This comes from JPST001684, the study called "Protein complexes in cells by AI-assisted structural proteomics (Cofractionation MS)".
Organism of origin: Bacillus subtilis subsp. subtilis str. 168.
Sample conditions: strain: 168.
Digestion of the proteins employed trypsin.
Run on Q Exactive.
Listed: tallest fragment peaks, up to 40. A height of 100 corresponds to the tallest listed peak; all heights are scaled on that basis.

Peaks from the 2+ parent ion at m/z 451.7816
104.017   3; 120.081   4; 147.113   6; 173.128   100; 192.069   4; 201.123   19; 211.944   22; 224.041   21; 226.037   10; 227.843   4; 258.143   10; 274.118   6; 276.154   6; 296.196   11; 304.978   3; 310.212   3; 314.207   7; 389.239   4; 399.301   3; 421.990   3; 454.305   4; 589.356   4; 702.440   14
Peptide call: SLLSLIEK
Reliability: 99%
Next best: none
Calculated monoisotopic mass: 901.5484 Da
Precursor mass error: +0.2 ppm
Explained intensity: 67%
Backbone bonds with an ion: 5 of 7
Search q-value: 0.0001
Protein: Heat-inducible transcription repressor HrcA (hrcA, P25499)
Organism: Bacillus subtilis
Precursor neutral mass: 901.549 Da
Fragment annotation: y1 147.113 | y2 276.154 | y3 389.239 | y5 589.356 | y6 702.440 | b2 201.123 | b3 314.207 | y2-H2O 258.143 | b3-H2O 296.196 | a2 173.128